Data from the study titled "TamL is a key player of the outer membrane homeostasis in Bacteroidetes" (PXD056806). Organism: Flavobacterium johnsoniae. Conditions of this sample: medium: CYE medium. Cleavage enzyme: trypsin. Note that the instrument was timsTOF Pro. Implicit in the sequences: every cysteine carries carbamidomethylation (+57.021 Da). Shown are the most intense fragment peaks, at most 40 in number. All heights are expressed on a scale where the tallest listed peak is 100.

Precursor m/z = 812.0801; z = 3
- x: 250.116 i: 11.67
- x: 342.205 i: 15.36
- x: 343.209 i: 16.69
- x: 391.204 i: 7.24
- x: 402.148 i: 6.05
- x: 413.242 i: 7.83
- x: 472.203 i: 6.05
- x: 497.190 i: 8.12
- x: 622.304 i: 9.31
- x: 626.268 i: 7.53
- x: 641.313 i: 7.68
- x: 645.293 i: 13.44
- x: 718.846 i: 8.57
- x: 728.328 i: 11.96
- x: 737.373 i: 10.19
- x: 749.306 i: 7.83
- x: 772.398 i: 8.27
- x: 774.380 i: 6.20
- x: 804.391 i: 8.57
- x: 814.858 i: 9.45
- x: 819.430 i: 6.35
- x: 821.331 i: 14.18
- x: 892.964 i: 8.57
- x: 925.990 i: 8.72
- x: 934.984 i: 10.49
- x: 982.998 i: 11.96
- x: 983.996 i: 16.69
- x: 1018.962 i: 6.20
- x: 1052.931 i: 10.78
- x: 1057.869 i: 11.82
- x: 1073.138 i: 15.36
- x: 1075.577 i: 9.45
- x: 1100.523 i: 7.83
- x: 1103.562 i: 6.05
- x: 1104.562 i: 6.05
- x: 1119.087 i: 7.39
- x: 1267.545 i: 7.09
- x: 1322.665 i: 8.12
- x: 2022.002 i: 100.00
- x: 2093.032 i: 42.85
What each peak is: 772.398 is y8, 982.998 is y18++, 2022.002 is y19 +G, 2093.032 is y20 +A, 1103.562 is y21++ +L, 342.205 is b3 +DLL, 413.242 is b4 +A, 718.846 is b13++, 641.313 is b12-H2O++
Sequences that fit:
- DLLAGDYVDIHSHLLPGIDDGAK - 90%
Chemical formula: C108H168N28O36 | Explained intensity: 41%